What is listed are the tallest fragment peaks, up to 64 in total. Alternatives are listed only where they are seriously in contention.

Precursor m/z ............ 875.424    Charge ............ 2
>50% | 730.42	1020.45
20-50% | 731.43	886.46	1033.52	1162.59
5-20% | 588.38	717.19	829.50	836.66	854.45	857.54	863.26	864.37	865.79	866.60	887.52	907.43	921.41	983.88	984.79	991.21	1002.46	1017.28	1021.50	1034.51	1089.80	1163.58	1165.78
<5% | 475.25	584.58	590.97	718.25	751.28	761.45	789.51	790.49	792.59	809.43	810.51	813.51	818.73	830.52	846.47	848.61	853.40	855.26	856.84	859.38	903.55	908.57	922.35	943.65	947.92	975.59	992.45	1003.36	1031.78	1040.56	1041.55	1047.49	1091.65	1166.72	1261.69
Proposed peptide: IDEMVEFGVPTLDER
Confidence: 99%
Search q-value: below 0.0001 | Precursor neutral mass: 1748.833 Da
Interpreted peaks:
m/z 588.38: b5
m/z 717.19: b6
m/z 718.25: b6 M+1
m/z 730.42: y6
m/z 731.43: y6 M+1
m/z 829.50: y7
m/z 830.52: y7 M+1
m/z 846.47: b7-H2O
m/z 864.37: b7
m/z 886.46: y8
m/z 887.52: y8 M+1
m/z 921.41: b8
m/z 922.35: b8 M+1
m/z 1002.46: b9-H2O
m/z 1003.36: b9-H2O M+1
m/z 1020.45: b9
m/z 1021.50: b9 M+1
m/z 1033.52: y9
m/z 1034.51: y9 M+1
m/z 1162.59: y10
m/z 1163.58: y10 M+1
m/z 1261.69: y11

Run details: Biological source: Magallana gigas. Proteins were proteolysed with trypsin. MS2 resolution: low (0.5 m/z tolerance).